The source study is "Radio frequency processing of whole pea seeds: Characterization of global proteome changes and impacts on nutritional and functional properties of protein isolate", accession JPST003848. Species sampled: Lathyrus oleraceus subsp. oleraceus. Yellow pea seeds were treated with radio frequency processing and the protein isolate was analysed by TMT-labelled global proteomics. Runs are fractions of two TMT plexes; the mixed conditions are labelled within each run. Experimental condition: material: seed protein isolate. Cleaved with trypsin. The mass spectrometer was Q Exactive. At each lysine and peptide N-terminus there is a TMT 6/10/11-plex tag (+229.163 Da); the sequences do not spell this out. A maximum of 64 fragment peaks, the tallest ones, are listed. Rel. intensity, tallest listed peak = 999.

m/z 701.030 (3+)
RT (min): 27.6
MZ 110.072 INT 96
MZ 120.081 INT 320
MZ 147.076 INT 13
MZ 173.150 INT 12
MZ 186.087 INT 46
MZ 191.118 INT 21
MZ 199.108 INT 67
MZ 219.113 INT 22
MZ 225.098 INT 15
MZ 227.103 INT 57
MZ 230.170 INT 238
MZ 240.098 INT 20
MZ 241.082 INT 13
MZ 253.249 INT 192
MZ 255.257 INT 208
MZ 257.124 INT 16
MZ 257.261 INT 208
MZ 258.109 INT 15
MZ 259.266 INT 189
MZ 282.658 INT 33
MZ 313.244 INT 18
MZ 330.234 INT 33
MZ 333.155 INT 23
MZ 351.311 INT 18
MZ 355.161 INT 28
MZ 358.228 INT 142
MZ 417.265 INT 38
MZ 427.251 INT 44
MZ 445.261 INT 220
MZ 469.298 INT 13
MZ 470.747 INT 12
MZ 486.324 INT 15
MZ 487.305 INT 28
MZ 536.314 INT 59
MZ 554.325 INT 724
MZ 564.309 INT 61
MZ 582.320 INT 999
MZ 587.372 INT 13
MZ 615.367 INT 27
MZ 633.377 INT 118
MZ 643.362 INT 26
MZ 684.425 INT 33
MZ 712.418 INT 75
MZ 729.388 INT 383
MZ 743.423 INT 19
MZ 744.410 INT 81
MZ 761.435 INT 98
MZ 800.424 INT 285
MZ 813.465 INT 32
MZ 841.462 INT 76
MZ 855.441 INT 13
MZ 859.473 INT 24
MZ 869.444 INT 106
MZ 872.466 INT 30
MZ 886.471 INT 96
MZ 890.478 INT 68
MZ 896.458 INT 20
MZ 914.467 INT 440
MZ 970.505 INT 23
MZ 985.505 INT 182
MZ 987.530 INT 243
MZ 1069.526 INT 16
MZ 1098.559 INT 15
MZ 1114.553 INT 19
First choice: QSHFANAEPEQKEQ - 99%
Modifications: only the fixed ones | Elemental formula: C85[13C]8H143N23[15N]2O30 | Calculated mass: 2100.0642 Da | Share of listed intensity explained: 82% | Bonds covered: 12 of 13 | Protein: Convicilin (cvc, Q9M3X6) | Residues: 583-596 | Observed mass: 2100.068 Da | Peptide ends: one end was not made by the enzyme | Stretches of unproven order: K12-E13
Ions assigned:
MZ 110.072 INT 96 <imm H>
MZ 120.081 INT 320 <imm F>
MZ 147.076 INT 13 <y1>
MZ 173.150 INT 12 <?>
MZ 186.087 INT 46 <internal AN>
MZ 191.118 INT 21 <internal FA-CO>
MZ 199.108 INT 67 <internal EP-CO>
MZ 219.113 INT 22 <internal FA>
MZ 225.098 INT 15 <internal SH>
MZ 227.103 INT 57 <internal EP>
MZ 230.170 INT 238 <intact tag>
MZ 240.098 INT 20 <?>
MZ 241.082 INT 13 <?>
MZ 253.249 INT 192 <?>
MZ 255.257 INT 208 <?>
MZ 257.124 INT 16 <internal ANA>
MZ 257.261 INT 208 <?>
MZ 258.109 INT 15 <y2-H2O>
MZ 259.266 INT 189 <?>
MZ 282.658 INT 33 <b3-H2O++>
MZ 313.244 INT 18 <?>
MZ 330.234 INT 33 <a1>
MZ 333.155 INT 23 <internal FAN>
MZ 351.311 INT 18 <?>
MZ 355.161 INT 28 <internal PEQ>
MZ 358.228 INT 142 <b1>
MZ 417.265 INT 38 <a2>
MZ 427.251 INT 44 <b2-H2O>
MZ 445.261 INT 220 <b2>
MZ 469.298 INT 13 <internal KE-H2O>
MZ 470.747 INT 12 <?>
MZ 486.324 INT 15 <internal QK>
MZ 487.305 INT 28 <internal KE>
MZ 536.314 INT 59 <?>
MZ 554.325 INT 724 <a3>
MZ 564.309 INT 61 <b3-H2O>
MZ 582.320 INT 999 <b3>
MZ 587.372 INT 13 <?>
MZ 615.367 INT 27 <y3-H2O>
MZ 633.377 INT 118 <y3>
MZ 643.362 INT 26 <?>
MZ 684.425 INT 33 <?>
MZ 712.418 INT 75 <internal PEQK>
MZ 729.388 INT 383 <b4>
MZ 743.423 INT 19 <y4-H2O>
MZ 744.410 INT 81 <y4-NH3>
MZ 761.435 INT 98 <y4>
MZ 800.424 INT 285 <b5>
MZ 813.465 INT 32 <?>
MZ 841.462 INT 76 <internal PEQKE>
MZ 855.441 INT 13 <?>
MZ 859.473 INT 24 <?>
MZ 869.444 INT 106 <?>
MZ 872.466 INT 30 <y5-H2O>
MZ 886.471 INT 96 <a6>
MZ 890.478 INT 68 <y5>
MZ 896.458 INT 20 <b6-H2O>
MZ 914.467 INT 440 <b6>
MZ 970.505 INT 23 <y6-NH3>
MZ 985.505 INT 182 <b7>
MZ 987.530 INT 243 <y6>
MZ 1069.526 INT 16 <?>
MZ 1098.559 INT 15 <y7-H2O>
MZ 1114.553 INT 19 <b8>